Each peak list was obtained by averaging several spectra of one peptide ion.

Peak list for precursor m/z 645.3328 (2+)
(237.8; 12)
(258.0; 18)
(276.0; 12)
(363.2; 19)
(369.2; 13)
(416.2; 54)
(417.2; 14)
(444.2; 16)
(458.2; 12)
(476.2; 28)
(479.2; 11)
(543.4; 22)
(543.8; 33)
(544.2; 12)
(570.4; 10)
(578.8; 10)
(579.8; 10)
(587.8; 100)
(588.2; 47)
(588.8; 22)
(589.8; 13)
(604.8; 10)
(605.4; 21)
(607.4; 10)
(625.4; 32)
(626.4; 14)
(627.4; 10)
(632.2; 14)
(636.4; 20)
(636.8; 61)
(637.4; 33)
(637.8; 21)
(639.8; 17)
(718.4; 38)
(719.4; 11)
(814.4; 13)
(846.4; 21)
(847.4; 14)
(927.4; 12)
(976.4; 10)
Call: DAQEKLELSEK [firm, 99%]
Modified residues: none
Molecular formula: C54H92N14O22
Monoisotopic mass: 1288.6511 Da
Cleavages seen: 6 of 10
Order not shown by the fragments: A2-E4, S9-K11
Fragment matches: 363.2 y3, 416.2 a4, 444.2 b4, 476.2 y4, 587.8 y10^2+, 605.4 y5, 636.8 prec-H2O^2+, 718.4 y6, 719.4 y6 M+1, 814.4 b7, 846.4 y7, 847.4 y7 M+1, 927.4 b8

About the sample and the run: Biological source: Danio rerio. Ion dissociation was performed by CID. Fragment tolerance: 0.5 m/z.